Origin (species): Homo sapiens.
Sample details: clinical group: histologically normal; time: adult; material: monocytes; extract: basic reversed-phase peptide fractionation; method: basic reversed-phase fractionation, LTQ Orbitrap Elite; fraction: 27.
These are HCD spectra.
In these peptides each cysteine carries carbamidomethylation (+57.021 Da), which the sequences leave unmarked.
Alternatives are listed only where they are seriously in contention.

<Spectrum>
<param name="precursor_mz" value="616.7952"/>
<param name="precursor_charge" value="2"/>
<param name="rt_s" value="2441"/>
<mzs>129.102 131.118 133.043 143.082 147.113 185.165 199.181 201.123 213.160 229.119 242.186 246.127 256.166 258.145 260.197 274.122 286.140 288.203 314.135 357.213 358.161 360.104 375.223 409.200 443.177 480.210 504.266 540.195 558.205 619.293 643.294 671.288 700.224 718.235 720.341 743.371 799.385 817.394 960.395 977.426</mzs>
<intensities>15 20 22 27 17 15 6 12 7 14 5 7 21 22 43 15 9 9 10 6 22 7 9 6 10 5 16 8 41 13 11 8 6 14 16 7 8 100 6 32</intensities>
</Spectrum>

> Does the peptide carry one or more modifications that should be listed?
Yes, as follows: carbamylation on the N-terminus.

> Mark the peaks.
y1 at 147.113, y2 at 260.197, y3 at 375.223, y4 at 504.266, y5 at 619.293, y6 at 720.341, y7 at 817.394, y7^2+ at 409.200, y8 at 977.426, b1 at 143.082, b2 at 256.166, y1-H2O at 129.102, y2-H2O at 242.186, y3-H2O at 357.213, y7-H2O at 799.385, y8-NH3 at 960.395, y8-H2O^2+ at 480.210, int. DL-CO at 201.123, int. DL at 229.119, int. IC-CO at 246.127, int. IC at 274.122, int. PTD at 314.135, int. EDL at 358.161, int. DED at 360.104, int. PTDE at 443.177, int. PTDED at 558.205, int. PTDEDL at 671.288, imm(C(cam)) at 133.043

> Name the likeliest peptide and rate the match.
(carb)-VICPTDEDLK (0.99)

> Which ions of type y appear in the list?
y1, y2, y3, y4, y5, y6, y7 and y8.